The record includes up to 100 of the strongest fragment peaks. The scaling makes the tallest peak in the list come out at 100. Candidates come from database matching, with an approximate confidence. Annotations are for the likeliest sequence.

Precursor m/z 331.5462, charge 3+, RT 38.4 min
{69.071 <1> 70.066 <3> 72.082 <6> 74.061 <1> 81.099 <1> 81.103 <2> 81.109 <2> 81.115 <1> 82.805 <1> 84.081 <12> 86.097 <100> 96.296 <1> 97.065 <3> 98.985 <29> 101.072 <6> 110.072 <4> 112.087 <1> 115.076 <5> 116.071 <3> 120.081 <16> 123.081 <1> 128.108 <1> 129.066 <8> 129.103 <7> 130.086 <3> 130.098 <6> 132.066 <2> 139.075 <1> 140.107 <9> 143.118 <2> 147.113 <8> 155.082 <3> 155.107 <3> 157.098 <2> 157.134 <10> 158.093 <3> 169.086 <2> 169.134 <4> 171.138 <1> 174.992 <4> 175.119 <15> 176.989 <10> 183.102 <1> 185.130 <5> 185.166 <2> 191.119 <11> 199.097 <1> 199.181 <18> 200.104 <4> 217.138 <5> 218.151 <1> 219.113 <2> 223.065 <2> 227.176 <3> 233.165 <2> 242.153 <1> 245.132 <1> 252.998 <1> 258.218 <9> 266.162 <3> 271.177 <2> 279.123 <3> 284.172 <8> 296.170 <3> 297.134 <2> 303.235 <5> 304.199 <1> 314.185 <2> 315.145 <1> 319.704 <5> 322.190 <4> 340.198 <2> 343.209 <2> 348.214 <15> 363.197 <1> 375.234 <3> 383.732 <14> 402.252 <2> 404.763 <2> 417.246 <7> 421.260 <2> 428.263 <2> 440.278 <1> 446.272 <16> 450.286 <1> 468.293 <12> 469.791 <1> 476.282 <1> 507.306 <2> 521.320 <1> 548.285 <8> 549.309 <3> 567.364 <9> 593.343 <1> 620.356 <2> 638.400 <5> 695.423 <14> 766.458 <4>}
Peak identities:
m/z 147.113: y1
m/z 74.061: y1 2+
m/z 284.172: y2
m/z 468.293: y3
m/z 567.364: y4
m/z 638.400: y5
m/z 319.704: y5 2+
m/z 695.423: y6
m/z 348.214: y6 2+
m/z 766.458: y7
m/z 383.732: y7 2+
m/z 440.278: y8 2+
m/z 227.176: b2
m/z 129.103: y1-H2O
m/z 130.086: y1-NH3
m/z 266.162: y2-H2O
m/z 450.286: y3-H2O
m/z 199.181: a2
m/z 101.072: internal-AG-CO
m/z 129.066: internal-AG
m/z 157.134: internal-LA-CO
m/z 185.130: internal-LA
m/z 200.104: internal-AGA
m/z 242.153: internal-LAG
m/z 322.190: internal-K[+56.0262]H
m/z 72.082: V immonium
m/z 84.081: K-NH3 immonium
m/z 86.097: L/I immonium
m/z 110.072: H immonium
Proposed peptides:
* LLAGAVK[+56.0262]HK (90%)
Modifications: propionylation on K7
Elemental formula: C46H81N13O11
Monoisotopic mass: 991.6179 Da
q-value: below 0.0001
Order taken from the database: none

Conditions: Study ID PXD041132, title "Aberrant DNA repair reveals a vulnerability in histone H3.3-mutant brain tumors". Species sampled: Homo sapiens. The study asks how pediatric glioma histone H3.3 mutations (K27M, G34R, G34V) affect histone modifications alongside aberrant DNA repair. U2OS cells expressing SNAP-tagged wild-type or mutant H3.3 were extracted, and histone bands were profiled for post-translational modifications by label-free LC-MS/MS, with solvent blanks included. Conditions of this sample: strain: U2OS; material: cells (histone gel bands from total extract). Protein cleavage by trypsin. MS2 spectra: HCD, acquired on Q Exactive HF.